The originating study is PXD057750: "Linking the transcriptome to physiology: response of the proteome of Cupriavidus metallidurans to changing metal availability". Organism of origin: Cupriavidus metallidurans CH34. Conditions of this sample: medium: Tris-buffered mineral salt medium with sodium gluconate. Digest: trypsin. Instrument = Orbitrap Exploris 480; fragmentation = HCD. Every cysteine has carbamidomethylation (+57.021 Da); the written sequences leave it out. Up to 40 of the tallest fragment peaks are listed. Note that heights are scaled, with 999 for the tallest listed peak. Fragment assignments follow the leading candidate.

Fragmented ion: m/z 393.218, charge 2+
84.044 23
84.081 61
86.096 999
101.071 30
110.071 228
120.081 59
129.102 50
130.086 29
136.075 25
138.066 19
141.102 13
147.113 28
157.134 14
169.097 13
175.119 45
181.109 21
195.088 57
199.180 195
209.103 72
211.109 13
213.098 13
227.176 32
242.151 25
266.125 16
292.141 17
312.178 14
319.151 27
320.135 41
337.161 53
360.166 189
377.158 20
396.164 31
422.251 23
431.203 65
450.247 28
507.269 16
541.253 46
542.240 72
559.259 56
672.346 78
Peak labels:
- 360.166: y3
- 431.203: y4
- 559.259: y5
- 672.346: y6
- 227.176: b2
- 542.240: y5-NH3
- 199.180: a2
- 181.109: internal AH-CO
- 195.088: internal HG
- 209.103: internal AH
- 242.151: internal LQ
- 266.125: internal AHG
- 337.161: internal QAH
- 450.247: internal LQAH
- 84.044: Q-NH3 immonium
- 86.096: L/I immonium
- 101.071: Q immonium
- 110.071: H immonium
- 120.081: F immonium
Match: ILQAHGF
Chance of being right: 95%
Mods: none | Molecular formula: C37H56N10O9 | Cleavages seen: 4 of 6 | Taxon: Cupriavidus metallidurans | Precursor neutral mass: 784.421 Da | Stretches of unproven order: H5-F7